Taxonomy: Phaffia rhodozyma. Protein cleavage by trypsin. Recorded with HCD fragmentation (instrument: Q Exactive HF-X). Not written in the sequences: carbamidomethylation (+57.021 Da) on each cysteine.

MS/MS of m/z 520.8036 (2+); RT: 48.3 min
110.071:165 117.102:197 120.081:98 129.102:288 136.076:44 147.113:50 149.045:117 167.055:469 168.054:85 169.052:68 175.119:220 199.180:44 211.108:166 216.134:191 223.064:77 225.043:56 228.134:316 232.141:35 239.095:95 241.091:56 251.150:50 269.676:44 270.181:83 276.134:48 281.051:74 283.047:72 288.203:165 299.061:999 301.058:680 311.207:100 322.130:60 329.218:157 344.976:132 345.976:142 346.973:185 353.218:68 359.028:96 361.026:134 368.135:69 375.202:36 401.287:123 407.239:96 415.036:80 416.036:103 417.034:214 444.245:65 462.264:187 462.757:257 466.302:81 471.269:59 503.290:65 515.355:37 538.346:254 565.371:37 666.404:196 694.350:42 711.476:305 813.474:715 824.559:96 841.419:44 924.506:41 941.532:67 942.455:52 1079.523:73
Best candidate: VQFQHILR
ID confidence: 99%
Next best: nothing close
Monoisotopic mass: 1039.5927 Da | Precursor error: -0.0 ppm | Share of listed intensity explained: 32% | Cleavages seen: 7 of 7 | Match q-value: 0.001 | Measured neutral mass: 1039.593 Da | Order not shown by the fragments: none
Ions assigned:
ion	m/z
y6	813.474
b2	228.134
y7-17^2	462.757
y4	538.346
y1	175.119
y5	666.404
b2-17	211.108
Imm-H	110.071
y2	288.203
y3	401.287
Imm-F	120.081
y6^2	407.239
y7	941.532
y7^2	471.269
y4^2	269.676
y7-17	924.506
b3	375.202